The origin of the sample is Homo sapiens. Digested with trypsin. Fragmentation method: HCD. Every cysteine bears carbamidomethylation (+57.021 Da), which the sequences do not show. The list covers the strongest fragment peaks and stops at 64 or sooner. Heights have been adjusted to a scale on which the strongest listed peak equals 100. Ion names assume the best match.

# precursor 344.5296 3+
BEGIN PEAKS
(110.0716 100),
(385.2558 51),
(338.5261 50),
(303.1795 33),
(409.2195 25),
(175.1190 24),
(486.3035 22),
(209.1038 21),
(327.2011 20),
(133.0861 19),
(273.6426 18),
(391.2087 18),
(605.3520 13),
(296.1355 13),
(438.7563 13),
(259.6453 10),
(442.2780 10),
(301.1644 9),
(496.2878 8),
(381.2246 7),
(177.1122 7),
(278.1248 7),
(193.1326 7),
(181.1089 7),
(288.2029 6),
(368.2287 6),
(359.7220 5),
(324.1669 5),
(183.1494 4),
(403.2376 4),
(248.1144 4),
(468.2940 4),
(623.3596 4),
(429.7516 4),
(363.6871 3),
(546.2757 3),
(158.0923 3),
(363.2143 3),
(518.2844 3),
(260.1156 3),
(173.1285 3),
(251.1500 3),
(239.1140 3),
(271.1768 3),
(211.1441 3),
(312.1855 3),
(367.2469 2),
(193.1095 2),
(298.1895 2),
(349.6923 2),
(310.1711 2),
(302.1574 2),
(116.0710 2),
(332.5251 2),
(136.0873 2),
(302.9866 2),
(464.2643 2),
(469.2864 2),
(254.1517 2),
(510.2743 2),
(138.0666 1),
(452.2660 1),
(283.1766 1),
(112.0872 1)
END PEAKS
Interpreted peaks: 175.1190 y(1) | 288.2029 y(2) | 385.2558 y(3) | 193.1326 y(3)++ | 486.3035 y(4) | 623.3596 y(5) | 312.1855 y(5)++ | 209.1038 b(2) | 296.1355 b(3) | 409.2195 b(4) | 546.2757 b(5) | 273.6426 b(5)++ | 324.1669 b(6)++ | 158.0923 y(1)-NH3 | 271.1768 y(2)-NH3 | 367.2469 y(3)-H2O | 368.2287 y(3)-NH3 | 468.2940 y(4)-H2O | 605.3520 y(5)-H2O | 303.1795 y(5)-H2O++ | 359.7220 y(6)-H2O++ | 403.2376 y(7)-H2O++ | 438.7563 y(8)-H2O++ | 278.1248 b(3)-H2O | 391.2087 b(4)-H2O | 363.6871 b(7)-H2O++ | 181.1089 a(2) | 381.2246 a(4) | 518.2844 a(5) | 338.5261 precursor-H2O+++ | 183.1494 internal-PL-CO | 211.1441 internal-PL | 239.1140 internal-HT | 251.1500 internal-LH | 110.0716 Imm-H | 112.0872 Imm-R-NH3
Proposed sequence: HASLHTPLR
Estimated probability: 99%
Mods: none
Formula: C45H74N16O12
Error: -0.2 ppm
Intensity explained: 80%
Backbone bonds with an ion: 7 of 8
Source protein: Natural cytotoxicity triggering receptor 3 ligand 1 (NCR3LG1, Q68D85)
Taxon: Homo sapiens
Measured neutral mass: 1030.567 Da
Order not fixed by the main ion series: H1-A2